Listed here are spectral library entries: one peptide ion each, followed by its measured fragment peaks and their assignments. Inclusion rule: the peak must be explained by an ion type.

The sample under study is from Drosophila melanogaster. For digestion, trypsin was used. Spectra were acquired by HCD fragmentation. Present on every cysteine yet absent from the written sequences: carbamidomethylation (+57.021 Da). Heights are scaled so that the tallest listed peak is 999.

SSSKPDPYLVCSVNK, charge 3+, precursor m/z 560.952
975.485 [140] (b9)
862.396 [454] (b8)
819.444 [206] (y7)
706.358 [351] (y6)
699.334 [224] (b7)
607.290 [441] (y5)
602.283 [211] (b6)
447.260 [119] (y4)
360.225 [106] (y3)
261.157 [190] (y2)
147.114 [691] (y1)
136.076 [508] (Y immonium)
130.087 [487] (y1-NH3)
129.103 [999] (y1-H2O)
Confidence in the match: 99%

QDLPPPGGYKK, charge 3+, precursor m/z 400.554
746.424 [142] (y7)
649.370 [490] (y6)
552.317 [225] (y5)
503.264 [74] (int PGGYK)
454.230 [166] (b4)
436.221 [167] (b4-H2O)
422.241 [92] (y8++)
375.167 [79] (int PGGY)
373.715 [114] (y7++)
357.177 [181] (b3)
339.168 [181] (b3-H2O)
326.171 [67] (int DLP)
244.094 [92] (b2)
226.083 [65] (b2-H2O)
147.114 [297] (y1)
136.076 [315] (Y immonium)
130.087 [158] (y1-NH3)
129.103 [999] (y1-H2O)
101.072 [107] (a1)
Confidence in the match: 99%

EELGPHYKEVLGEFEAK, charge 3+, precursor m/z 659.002
1065.502 [114] (b9-H2O)
1021.519 [123] (y9)
892.484 [212] (y8)
858.956 [184] (y15++)
802.913 [160] (y14++ iso1)
802.410 [132] (y14++)
793.412 [806] (y7)
680.328 [999] (y6)
645.298 [164] (b6-H2O)
533.258 [141] (b9-H2O++)
494.262 [244] (y4)
354.167 [134] (b3-H2O)
342.204 [118] (int EVL)
259.094 [510] (b2)
241.082 [269] (b2-H2O)
231.099 [441] (a2)
218.151 [600] (y2)
201.124 [195] (y2-NH3)
147.113 [280] (y1)
130.087 [202] (y1-NH3)
129.103 [547] (y1-H2O)
120.081 [399] (F immonium)
110.072 [153] (H immonium)
102.056 [275] (a1)
Confidence in the match: 99%

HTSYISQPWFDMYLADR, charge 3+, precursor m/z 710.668
1313.605 [398] (y10)
1216.553 [213] (y9)
1030.473 [999] (y8)
883.402 [689] (y7)
817.388 [565] (b7)
799.378 [290] (b7-H2O)
768.376 [371] (y6)
689.332 [82] (b6)
671.320 [219] (b6-H2O)
637.334 [296] (y5)
602.296 [333] (b5)
584.285 [104] (b5-H2O)
574.301 [96] (a5)
546.238 [162] (int PWFD)
489.212 [391] (b4)
474.269 [264] (y4)
471.200 [116] (b4-H2O)
361.185 [218] (y3)
300.157 [81] (int LAD)
290.146 [93] (y2)
284.140 [410] (int PW)
256.145 [519] (int PW-CO)
239.115 [173] (b2)
201.124 [125] (int IS)
175.120 [333] (y1)
159.093 [177] (W immonium)
158.093 [74] (y1-NH3)
136.076 [147] (Y immonium)
120.082 [450] (F immonium)
110.072 [254] (H immonium)
104.054 [90] (M immonium)
101.072 [142] (Q immonium)
Confidence in the match: 99%

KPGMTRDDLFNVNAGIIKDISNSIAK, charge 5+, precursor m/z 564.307
1088.629 [95] (y10)
975.548 [150] (y9)
847.457 [264] (y8)
744.864 [92] (b13++)
732.427 [95] (y7)
722.418 [102] (y14++)
638.313 [290] (b11++)
619.344 [155] (y6)
581.292 [116] (b10++)
544.816 [79] (y10++)
507.758 [118] (b9++)
451.217 [62] (b8++)
357.215 [56] (int IKD)
284.197 [63] (int GII)
242.151 [73] (int AGI)
226.155 [94] (b2)
218.151 [124] (y2)
201.124 [87] (y2-NH3)
147.113 [111] (y1)
130.087 [67] (y1-NH3)
129.103 [477] (y1-H2O)
120.082 [999] (F immonium)
Confidence in the match: 99%